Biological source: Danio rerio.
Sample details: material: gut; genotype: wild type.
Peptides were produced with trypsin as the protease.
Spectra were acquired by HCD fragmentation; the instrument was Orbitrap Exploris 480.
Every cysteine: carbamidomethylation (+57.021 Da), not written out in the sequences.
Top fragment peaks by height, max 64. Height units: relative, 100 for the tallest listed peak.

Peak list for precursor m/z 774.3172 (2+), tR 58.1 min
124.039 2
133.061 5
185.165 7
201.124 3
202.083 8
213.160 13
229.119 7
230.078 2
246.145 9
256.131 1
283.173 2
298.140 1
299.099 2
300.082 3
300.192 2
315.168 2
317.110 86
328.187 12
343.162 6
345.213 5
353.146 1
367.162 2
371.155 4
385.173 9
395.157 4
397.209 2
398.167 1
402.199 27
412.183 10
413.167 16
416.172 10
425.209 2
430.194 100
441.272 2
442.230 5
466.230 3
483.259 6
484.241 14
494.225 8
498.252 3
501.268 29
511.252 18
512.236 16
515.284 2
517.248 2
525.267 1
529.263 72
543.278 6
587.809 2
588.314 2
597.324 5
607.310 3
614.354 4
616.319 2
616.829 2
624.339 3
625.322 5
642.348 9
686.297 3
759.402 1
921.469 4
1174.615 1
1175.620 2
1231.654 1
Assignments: none made
Putative peptide: GM[Oxidation]DEEFVDDM[Oxidation]ISK
How sure: 60%
Alternative assignments: other - 40%